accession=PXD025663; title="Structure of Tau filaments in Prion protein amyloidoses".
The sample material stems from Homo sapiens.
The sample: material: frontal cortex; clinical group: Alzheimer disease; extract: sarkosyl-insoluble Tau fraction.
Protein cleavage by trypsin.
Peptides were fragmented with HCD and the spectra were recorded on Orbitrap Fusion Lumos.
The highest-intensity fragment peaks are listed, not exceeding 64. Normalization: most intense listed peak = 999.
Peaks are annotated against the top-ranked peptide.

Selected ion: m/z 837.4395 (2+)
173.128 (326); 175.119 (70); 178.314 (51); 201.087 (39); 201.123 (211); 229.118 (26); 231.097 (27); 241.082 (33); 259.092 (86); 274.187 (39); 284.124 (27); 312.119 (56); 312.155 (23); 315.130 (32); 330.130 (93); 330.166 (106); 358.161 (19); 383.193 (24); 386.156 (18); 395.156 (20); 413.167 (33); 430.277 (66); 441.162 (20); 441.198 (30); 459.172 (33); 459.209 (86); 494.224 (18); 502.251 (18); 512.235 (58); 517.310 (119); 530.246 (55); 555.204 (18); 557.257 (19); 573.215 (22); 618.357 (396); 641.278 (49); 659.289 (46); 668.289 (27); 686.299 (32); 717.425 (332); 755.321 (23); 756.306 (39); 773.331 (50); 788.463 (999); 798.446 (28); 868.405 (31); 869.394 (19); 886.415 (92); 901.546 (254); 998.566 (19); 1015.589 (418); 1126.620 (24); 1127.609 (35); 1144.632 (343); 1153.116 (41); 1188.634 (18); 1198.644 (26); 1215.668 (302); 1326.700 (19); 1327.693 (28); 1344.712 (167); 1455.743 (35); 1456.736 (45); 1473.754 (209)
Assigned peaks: 175.119 (y1) | 274.187 (y2) | 430.277 (y4) | 517.310 (y5) | 618.357 (y6) | 717.425 (y7) | 788.463 (y8) | 901.546 (y9) | 1015.589 (y10) | 1144.632 (y11) | 1215.668 (y12) | 1344.712 (y13) | 1473.754 (y14) | 201.123 (b2) | 330.166 (b3) | 459.209 (b4) | 530.246 (b5) | 659.289 (b6) | 773.331 (b7) | 886.415 (b8) | 998.566 (y10-NH3) | 1126.620 (y11-H2O) | 1127.609 (y11-NH3) | 1198.644 (y12-NH3) | 1326.700 (y13-H2O) | 1327.693 (y13-NH3) | 1455.743 (y14-H2O) | 1456.736 (y14-NH3) | 312.155 (b3-H2O) | 441.198 (b4-H2O) | 512.235 (b5-H2O) | 641.278 (b6-H2O) | 755.321 (b7-H2O) | 756.306 (b7-NH3) | 868.405 (b8-H2O) | 869.394 (b8-NH3) | 173.128 (a2) | 502.251 (a5) | 201.087 (int. EA) | 229.118 (int. VE) | 231.097 (int. EE-CO) | 241.082 (int. EE-H2O) | 259.092 (int. EE) | 312.119 (int. EEA-H2O) | 315.130 (int. AEN) | 330.130 (int. EEA) | 358.161 (int. VEE) | 459.172 (int. EEAE)
Best match: TVEEAENIAVTSGVVR
Confidence: 99%
Modified residues: none
Precursor mass error: +0.8 ppm
Explained intensity: 93%
Backbone bonds with an ion: 13 of 15
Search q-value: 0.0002
Measured neutral mass: 1672.864 Da